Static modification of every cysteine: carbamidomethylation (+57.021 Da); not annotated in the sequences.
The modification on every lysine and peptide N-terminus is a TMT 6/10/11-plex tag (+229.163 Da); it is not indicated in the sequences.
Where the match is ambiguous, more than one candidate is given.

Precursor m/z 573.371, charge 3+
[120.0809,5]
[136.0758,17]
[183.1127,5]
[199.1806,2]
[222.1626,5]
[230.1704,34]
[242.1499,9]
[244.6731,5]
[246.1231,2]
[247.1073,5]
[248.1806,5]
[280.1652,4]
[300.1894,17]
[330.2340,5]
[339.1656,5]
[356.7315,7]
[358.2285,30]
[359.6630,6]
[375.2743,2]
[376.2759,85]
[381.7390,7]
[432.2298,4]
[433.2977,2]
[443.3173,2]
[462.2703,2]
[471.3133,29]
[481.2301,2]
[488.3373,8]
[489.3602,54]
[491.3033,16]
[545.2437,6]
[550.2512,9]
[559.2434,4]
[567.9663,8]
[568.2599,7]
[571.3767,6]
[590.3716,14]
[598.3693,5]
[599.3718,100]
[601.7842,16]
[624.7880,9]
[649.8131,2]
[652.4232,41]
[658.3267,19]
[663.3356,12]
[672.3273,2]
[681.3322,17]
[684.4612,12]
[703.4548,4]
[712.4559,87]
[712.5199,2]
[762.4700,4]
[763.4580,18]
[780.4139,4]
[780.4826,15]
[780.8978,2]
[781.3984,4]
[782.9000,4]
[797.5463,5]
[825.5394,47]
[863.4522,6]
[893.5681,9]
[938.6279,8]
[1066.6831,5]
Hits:
  QIQLLLQYLK - 99%
Modified residues: only the fixed ones
Elemental formula: C76[13C]8H142N16[15N]2O19
Theoretical neutral mass: 1717.0908 Da
Share of listed intensity explained: 70%
Bond coverage: 9 of 9
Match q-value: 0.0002
Protein: Integrator complex subunit 7 (INTS7, Q9NVH2)
Organism: Homo sapiens
Residues the ladder does not order: none
Marked peaks: y1 +K = 376.2759, y2 +L = 489.3602, y3 +Y = 652.4232, y4 +Q = 780.4826, y5 +L = 893.5681, b1 +Q = 358.2285, b2 +I = 471.3133, b3 +Q = 599.3718, b4 +L = 712.4559, b5 +L = 825.5394, b6 +L = 938.6279, b7 +Q = 1066.6831, y4-H2O = 762.4700, y4-NH3 = 763.4580, a1 = 330.2340, a2 = 443.3173, a3 = 571.3767, a4 = 684.4612, a5 = 797.5463, int. IQ = 242.1499, Y immonium = 136.0758, cleaved tag = 230.1704

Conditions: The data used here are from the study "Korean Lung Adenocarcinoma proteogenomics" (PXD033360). Source organism: Homo sapiens. Protein digestion was performed with trypsin. Note that the data were acquired on Q Exactive with HCD fragmentation.